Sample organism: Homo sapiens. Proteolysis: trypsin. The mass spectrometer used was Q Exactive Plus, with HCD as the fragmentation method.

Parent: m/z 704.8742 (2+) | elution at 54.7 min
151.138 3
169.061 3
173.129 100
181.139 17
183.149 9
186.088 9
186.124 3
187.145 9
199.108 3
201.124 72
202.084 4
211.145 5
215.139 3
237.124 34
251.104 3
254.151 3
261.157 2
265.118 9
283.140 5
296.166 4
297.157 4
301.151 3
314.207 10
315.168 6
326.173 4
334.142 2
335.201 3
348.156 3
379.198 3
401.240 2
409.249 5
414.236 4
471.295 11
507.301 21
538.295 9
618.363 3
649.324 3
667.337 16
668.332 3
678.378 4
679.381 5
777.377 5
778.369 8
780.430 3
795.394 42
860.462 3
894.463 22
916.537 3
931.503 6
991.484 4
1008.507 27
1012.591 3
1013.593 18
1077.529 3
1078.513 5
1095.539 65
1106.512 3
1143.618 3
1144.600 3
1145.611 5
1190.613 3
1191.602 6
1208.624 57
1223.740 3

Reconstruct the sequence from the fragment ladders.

The precursor, m/z 704.8742 with charge state 2+, has neutral mass 1407.734 Da.

The y ladder begins at 19.018 (water plus a proton) and is read from the C-terminus:
y1 181.139: +162.121 = R(+6.02)
y2 296.166: +115.027 = D
y3 409.249: +113.083 = L/I
y4 538.295: +129.046 = E
y5 667.337: +129.042 = E
y6 795.394: +128.057 = Q
y7 894.463: +99.069 = V
y8 1008.507: +114.044 = N
y9 1095.539: +87.032 = S
y10 1208.624: +113.085 = L/I
Spacing between the final y ion and MH+: 200.12 = a gap that fits L/I + S, or T + V (order open)

b-ion series, N-terminus onward, starting at 1.007 (a proton):
b2 201.124: +200.117 = a gap that fits L/I + S, or T + V (order open)
b3 314.207: +113.083 = L/I
b4 401.240: +87.033 = S

These singly charged ions give only part of the sequence: <gap 200.117>LSNVQEELDR(+6). I and L are not distinguished.

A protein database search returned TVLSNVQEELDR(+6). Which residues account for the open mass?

- TV: calculated 200.116, observed 200.117
Whole peptide: calculated 1407.730 Da, measured 1407.734.

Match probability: 0.99
Interpreted peaks:
181.139	y1 +R(+6)
296.166	y2 +D
409.249	y3 +L
538.295	y4 +E
667.337	y5 +E
795.394	y6 +Q
894.463	y7 +V
1008.507	y8 +N
1095.539	y9 +S
1208.624	y10 +L
201.124	b2 +TV
314.207	b3 +L
401.240	b4 +S
649.324	y5-H2O
778.369	y6-NH3
991.484	y8-NH3
1077.529	y9-H2O
1078.513	y9-NH3
1190.613	y10-H2O
1191.602	y10-NH3
173.129	a2
202.084	int(SN)
283.140	int(SNV-H2O)
297.157	int(LSN-H2O)
301.151	int(SNV)
315.168	int(LSN)
414.236	int(VLSN)